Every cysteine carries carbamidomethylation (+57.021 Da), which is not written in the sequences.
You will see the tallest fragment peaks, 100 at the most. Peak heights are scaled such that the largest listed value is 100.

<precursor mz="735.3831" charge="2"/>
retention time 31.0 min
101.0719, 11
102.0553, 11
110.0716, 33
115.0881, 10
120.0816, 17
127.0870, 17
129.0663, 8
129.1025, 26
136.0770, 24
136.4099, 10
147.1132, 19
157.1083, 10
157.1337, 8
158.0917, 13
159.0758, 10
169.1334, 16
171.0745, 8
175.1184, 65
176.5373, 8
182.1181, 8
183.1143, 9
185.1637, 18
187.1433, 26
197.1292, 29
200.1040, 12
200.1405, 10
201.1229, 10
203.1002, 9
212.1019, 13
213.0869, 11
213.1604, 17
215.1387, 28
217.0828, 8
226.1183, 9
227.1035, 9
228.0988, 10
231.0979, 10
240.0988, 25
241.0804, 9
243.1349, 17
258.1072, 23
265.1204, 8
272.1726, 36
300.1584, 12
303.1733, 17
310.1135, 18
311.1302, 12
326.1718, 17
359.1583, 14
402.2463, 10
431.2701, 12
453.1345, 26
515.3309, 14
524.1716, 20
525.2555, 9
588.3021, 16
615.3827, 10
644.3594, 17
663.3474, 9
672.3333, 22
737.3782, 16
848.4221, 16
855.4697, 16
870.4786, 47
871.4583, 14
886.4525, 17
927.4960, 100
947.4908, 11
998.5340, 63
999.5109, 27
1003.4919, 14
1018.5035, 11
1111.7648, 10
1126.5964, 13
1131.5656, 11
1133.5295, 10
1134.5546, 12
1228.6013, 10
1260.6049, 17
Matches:
  LTEQAGPEELVQR | 0.99
Modifications: none
Chemical formula: C62H104N18O23
Mass error: -0.4 ppm
Backbone bonds with an ion: 9 of 12
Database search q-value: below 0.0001
Neutral mass: 1468.752 Da
Explained peaks:
* 927.4960 = y8
* 175.1184 = y1
* 998.5340 = y9
* 870.4786 = y7
* 197.1292 = b2-H2O
* 215.1387 = b2
* 187.1433 = a2
* 326.1718 = b3-H2O
* 303.1733 = y2
* 515.3309 = y4
* 359.1583 = internal TEQ
* 1126.5964 = y10
* 158.0917 = y1-NH3
* 101.0719 = Imm-Q
* 102.0553 = Imm-E
* 157.1083 = y1-H2O
* 402.2463 = y3
* 226.1183 = internal AGP

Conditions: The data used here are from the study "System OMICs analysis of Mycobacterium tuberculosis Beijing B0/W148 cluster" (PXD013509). The sample is from Mycobacterium tuberculosis. Sample details: material: cells; medium: Middlebrook 7H9 with OADC; extract: whole-cell lysate, in-gel trypsin digest. Enzyme used for proteolysis: trypsin. These spectra were measured on Q Exactive.